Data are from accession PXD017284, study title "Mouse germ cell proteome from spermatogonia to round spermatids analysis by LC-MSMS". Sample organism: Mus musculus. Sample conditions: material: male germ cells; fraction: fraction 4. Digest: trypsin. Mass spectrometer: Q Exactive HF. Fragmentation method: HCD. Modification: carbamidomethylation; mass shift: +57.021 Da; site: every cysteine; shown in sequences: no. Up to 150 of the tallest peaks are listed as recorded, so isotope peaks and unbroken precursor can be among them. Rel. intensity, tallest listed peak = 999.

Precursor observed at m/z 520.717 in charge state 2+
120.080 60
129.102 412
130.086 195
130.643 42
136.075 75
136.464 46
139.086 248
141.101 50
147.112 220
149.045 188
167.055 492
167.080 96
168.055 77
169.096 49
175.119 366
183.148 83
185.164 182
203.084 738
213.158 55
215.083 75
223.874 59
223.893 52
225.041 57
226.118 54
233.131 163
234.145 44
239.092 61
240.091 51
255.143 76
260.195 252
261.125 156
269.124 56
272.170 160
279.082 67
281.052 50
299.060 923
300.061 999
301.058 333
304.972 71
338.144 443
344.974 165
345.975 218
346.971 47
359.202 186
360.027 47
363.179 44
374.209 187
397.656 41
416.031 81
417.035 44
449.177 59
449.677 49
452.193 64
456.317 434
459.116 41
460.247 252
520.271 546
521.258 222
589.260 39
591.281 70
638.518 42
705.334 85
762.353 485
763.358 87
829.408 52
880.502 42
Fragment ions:
175.119 → y(1)
272.170 → y(2)
359.202 → y(3)
460.247 → y(4)
591.281 → y(5)
705.334 → y(6)
762.353 → y(7)
279.082 → b(2)
255.143 → y(2)-NH3
215.083 → b(2)-CH4SO
763.358 → y(7) 13C
Candidate sequences:
1. M(+15.99)MGNMTSPR (confidence 0.65)
2. MM(+15.99)GNMTSPR (confidence 0.35)
Organism: Mus musculus